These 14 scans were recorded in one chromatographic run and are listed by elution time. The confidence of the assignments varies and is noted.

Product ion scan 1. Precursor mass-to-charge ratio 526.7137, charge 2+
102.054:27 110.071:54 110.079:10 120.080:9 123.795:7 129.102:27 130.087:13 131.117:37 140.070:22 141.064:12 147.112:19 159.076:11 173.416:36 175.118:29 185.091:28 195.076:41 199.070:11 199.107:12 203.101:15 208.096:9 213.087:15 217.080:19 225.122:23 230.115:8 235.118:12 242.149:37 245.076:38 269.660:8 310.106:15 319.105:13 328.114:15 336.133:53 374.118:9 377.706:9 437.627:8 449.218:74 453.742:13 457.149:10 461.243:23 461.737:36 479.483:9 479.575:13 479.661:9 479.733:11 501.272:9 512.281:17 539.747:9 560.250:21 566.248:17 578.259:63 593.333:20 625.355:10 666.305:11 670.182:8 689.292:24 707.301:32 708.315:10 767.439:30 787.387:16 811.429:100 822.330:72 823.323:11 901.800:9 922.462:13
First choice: ETDEELC[+58.0055]R (high)
Identified fragments:
y1: 175.118
y2: 336.133
y3: 449.218
y4: 578.259
y5: 707.301
y6: 822.330
y2-NH3: 319.105
y4-H2O: 560.250
y5-H2O: 689.292
b2-H2O: 213.087
b3-H2O: 328.114
a1: 102.054
a2: 203.101
int. DEE: 374.118

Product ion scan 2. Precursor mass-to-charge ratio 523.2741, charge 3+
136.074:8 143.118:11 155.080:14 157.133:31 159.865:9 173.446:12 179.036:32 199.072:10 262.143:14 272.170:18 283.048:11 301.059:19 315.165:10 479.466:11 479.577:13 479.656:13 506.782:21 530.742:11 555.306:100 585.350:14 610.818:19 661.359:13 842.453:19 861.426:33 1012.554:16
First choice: ESLEPGLEQGQKPR (high)
Identified fragments:
y2: 272.170
y5: 585.350
y7: 842.453
y9: 1012.554
y9^2: 506.782
y10^2: 555.306
y11-H2O^2: 610.818
b2-H2O: 199.072
int. PG: 155.080

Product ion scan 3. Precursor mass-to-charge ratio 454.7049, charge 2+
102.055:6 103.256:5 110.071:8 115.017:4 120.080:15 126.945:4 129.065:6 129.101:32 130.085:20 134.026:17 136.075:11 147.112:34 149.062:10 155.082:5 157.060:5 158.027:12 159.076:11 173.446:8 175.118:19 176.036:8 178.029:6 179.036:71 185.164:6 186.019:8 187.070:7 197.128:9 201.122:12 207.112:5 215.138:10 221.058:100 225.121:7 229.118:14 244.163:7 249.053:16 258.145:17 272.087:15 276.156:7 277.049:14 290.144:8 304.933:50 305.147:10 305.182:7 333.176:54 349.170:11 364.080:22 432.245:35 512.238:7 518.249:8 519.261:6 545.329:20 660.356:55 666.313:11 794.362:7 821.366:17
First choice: SC[+58.0055]DLVGEK (high)
Identified fragments:
y1: 147.112
y2: 276.156
y3: 333.176
y4: 432.245
y5: 545.329
y6: 660.356
y7: 821.366
b2: 249.053
b3: 364.080
y1-H2O: 129.101
y1-NH3: 130.085
y2-H2O: 258.145
a2: 221.058
int. GE-CO: 159.076
int. GE: 187.070
int. DL-CO: 201.122
int. DL: 229.118
int. C[+58.0055]D: 277.049
imm E: 102.055

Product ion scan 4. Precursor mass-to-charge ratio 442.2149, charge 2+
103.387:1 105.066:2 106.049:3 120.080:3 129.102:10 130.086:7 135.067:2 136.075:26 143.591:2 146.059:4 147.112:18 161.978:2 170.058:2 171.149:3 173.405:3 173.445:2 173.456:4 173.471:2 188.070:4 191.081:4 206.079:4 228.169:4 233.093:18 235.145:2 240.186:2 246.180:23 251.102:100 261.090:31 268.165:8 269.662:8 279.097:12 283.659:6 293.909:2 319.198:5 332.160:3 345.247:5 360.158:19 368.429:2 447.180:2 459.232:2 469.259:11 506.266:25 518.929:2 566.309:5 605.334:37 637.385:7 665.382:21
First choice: DYVC[+58.0055]VVK (high)
Identified fragments:
y1: 147.112
y2: 246.180
y3: 345.247
y4: 506.266
y5: 605.334
b2: 279.097
y1-H2O: 129.102
y1-NH3: 130.086
y2-H2O: 228.169
b2-H2O: 261.090
b3-H2O: 360.158
a2: 251.102
imm Y: 136.075

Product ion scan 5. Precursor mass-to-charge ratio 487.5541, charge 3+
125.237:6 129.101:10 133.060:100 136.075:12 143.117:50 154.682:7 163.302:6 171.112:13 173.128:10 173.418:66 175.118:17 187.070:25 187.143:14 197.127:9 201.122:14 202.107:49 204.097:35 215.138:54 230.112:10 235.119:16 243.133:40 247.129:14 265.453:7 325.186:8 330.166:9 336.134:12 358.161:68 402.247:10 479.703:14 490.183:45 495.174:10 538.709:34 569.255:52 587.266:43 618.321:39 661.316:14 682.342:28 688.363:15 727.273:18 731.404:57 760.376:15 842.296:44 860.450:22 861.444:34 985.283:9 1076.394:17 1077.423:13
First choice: AVITPHDFDEC[+58.0055]R (high)
Identified fragments:
y1: 175.118
y2: 336.134
y5: 727.273
y6: 842.296
y7^2: 490.183
y8: 1076.394
y8^2: 538.709
b2: 171.112
a2: 143.117

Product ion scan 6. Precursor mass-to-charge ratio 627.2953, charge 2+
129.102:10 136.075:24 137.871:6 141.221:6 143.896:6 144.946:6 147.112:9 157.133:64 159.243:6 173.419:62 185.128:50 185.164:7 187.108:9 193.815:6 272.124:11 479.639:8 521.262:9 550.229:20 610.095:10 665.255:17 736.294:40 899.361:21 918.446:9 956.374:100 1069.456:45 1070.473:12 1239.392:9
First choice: ALLGYADNQC[+58.0055]K (high)
Identified fragments:
y1: 147.112
y4: 550.229
y5: 665.255
y6: 736.294
y7: 899.361
y8: 956.374
y9: 1069.456
b2: 185.128
y1-H2O: 129.102
a2: 157.133
imm Y: 136.075

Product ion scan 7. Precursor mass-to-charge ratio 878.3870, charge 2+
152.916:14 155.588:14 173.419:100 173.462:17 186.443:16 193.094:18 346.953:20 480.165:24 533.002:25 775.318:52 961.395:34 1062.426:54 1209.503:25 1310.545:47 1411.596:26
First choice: ASSVTTFTGEPNMC[+58.0055]PR (high)
Identified fragments:
y6: 775.318
y8: 961.395
y9: 1062.426
y10: 1209.503
y11: 1310.545
y12: 1411.596

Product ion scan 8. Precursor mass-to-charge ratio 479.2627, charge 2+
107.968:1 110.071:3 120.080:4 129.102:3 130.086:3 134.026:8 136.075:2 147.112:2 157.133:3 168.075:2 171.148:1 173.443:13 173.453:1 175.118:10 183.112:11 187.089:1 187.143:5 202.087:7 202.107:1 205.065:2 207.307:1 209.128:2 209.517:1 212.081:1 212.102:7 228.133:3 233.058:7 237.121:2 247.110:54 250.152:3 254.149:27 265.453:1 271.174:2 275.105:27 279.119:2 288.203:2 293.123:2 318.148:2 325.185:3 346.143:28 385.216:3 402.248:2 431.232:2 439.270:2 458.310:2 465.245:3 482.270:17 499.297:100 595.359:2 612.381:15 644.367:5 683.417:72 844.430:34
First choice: LC[+58.0055]AIPNLR (high)
Identified fragments:
y1: 175.118
y2: 288.203
y3: 402.248
y4: 499.297
y4^2: 250.152
y5: 612.381
y6: 683.417
y7: 844.430
b2: 275.105
b3: 346.143
y2-NH3: 271.174
y3-NH3: 385.216
y4-NH3: 482.270
y5-NH3: 595.359
a2: 247.110
a3: 318.148
int. C[+58.0055]A-CO: 205.065
int. PN: 212.102
int. NL: 228.133
int. C[+58.0055]A: 233.058
int. IPN: 325.185

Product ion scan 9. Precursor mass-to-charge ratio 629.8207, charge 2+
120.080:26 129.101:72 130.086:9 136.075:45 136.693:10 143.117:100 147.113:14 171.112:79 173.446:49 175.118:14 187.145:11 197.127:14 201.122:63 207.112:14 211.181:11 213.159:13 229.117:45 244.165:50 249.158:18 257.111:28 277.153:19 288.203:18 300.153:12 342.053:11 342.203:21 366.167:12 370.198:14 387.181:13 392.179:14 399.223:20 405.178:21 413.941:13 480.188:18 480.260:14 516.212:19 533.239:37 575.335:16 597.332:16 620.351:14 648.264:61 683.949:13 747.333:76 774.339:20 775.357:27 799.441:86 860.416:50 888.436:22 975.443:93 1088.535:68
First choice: AVLDLVDQC[+58.0055]PK (high)
Identified fragments:
y1: 147.113
y2: 244.165
y3: 405.178
y4: 533.239
y5: 648.264
y6: 747.333
y7: 860.416
y8: 975.443
y9: 1088.535
b2: 171.112
b4: 399.223
y1-H2O: 129.101
y1-NH3: 130.086
y4-NH3: 516.212
a2: 143.117
int. LD-CO: 201.122
int. VL: 213.159
int. LD: 229.117
int. LDL: 342.203

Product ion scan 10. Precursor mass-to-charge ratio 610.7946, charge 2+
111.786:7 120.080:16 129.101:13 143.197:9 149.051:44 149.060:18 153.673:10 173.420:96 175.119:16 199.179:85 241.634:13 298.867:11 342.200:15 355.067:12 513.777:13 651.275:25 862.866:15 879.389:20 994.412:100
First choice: LIDLDSC[+58.0055]IDR (high)
Identified fragments:
y1: 175.119
y5: 651.275
y7: 879.389
y8: 994.412
b3: 342.200
a2: 199.179

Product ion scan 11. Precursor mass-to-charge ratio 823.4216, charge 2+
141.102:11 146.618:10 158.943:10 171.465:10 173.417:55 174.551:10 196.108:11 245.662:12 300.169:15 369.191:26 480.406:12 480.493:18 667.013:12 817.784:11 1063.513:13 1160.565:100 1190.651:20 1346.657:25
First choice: IWSVPNTSC[+58.0055]VQVVR (low)
Identified fragments:
y9: 1063.513
y10: 1160.565
y12: 1346.657
b2: 300.169
b3-H2O: 369.191

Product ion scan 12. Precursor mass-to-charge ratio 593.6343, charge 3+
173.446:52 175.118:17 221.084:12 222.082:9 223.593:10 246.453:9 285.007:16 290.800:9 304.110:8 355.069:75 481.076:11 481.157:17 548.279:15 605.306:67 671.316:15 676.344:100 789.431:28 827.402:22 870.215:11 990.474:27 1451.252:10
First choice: FEHSLGVGYLAGC[+58.0055]LVR (high)
Identified fragments:
y1: 175.118
y4: 548.279
y5: 605.306
y6: 676.344
y7: 789.431
b6: 671.316
b8: 827.402
b9: 990.474

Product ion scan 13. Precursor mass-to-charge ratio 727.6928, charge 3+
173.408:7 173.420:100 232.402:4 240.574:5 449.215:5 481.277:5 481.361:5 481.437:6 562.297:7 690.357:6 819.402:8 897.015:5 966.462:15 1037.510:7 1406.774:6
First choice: ASGGPYGAVGVDLAFEQLLC[+58.0055]R (high)
Identified fragments:
y3: 449.215
y4: 562.297
y5: 690.357
y6: 819.402
y7: 966.462
y8: 1037.510

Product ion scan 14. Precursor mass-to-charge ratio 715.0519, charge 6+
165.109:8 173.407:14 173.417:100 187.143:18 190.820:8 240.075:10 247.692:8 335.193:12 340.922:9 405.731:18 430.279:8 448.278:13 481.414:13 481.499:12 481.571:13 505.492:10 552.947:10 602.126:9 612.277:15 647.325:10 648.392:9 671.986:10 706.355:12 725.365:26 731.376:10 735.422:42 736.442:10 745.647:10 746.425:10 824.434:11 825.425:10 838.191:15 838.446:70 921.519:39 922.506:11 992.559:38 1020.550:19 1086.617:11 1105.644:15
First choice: LLSHC[+58.0055]LLVTLASHHPADFTPAVHASLDKFLASVSTVLTSK (low) or LLSHC[+58.0055]LLVTLASHHPADFTPAVHASLDKFIASVSTVLTSK (low)
Identified fragments (best match):
y3: 335.193
y4: 448.278
y6: 648.392
y7: 735.422
y9: 921.519
y10: 992.559
y11: 1105.644
b5: 612.277
b6: 725.365
b7: 838.446
b9-H2O: 1020.550

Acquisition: This one is from Mus musculus. Brains digested with collagenase/dispase, Percoll cleanup, anti-CD31-APC FACS sorting into RIPA lysis buffer; label-free LC-MS/MS on Orbitrap Fusion (MS1 120k, HCD MS2 15k), Mascot search, Scaffold spectral counting. Sample details: genotype: Rab27a/b double heterozygous; time: 3 months of age. The digest was prepared with trypsin. For these measurements the instrument was Orbitrap Fusion.